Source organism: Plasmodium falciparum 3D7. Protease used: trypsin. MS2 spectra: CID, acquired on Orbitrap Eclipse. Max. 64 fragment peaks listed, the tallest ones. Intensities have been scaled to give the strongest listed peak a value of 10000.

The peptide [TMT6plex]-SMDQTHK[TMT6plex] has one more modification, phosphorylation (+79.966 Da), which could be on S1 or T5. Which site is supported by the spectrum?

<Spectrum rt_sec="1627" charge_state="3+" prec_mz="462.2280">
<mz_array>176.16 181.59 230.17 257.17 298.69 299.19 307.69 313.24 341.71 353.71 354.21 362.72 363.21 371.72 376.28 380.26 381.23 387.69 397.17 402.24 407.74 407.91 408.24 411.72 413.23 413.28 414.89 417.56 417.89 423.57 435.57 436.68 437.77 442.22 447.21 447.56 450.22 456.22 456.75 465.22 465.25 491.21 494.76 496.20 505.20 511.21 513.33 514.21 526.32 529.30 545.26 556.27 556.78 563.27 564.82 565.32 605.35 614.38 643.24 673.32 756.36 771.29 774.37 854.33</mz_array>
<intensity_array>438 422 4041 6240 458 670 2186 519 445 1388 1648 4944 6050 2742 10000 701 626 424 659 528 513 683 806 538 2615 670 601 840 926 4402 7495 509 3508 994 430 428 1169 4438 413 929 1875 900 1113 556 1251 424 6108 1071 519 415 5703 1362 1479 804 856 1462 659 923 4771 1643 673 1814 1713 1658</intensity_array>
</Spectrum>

site: S1 | peptide: [TMT6plex]-S[Phospho]MDQTHK[TMT6plex]. The fragment evidence, y3²⁺ at 307.69, y4²⁺ at 371.72 and b3 at 643.24, agrees with S1 but not with T5.

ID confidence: 99%
Assignments: [(376.28, "y1"), (513.33, "y2"), (257.17, "y2²⁺"), (614.38, "y3"), (307.69, "y3²⁺"), (371.72, "y4²⁺"), (494.76, "y6²⁺"), (397.17, "b1"), (643.24, "b3"), (771.29, "b4"), (505.20, "b6²⁺"), (298.69, "y3-H2O²⁺"), (362.72, "y4-H2O²⁺"), (363.21, "y4-NH3²⁺"), (545.26, "b3-H3PO4"), (673.32, "b4-H3PO4"), (774.37, "b5-H3PO4"), (854.33, "b5-H2O"), (496.20, "b6-H2O²⁺"), (456.22, "prec-H2O³⁺"), (230.17, "tag ion")]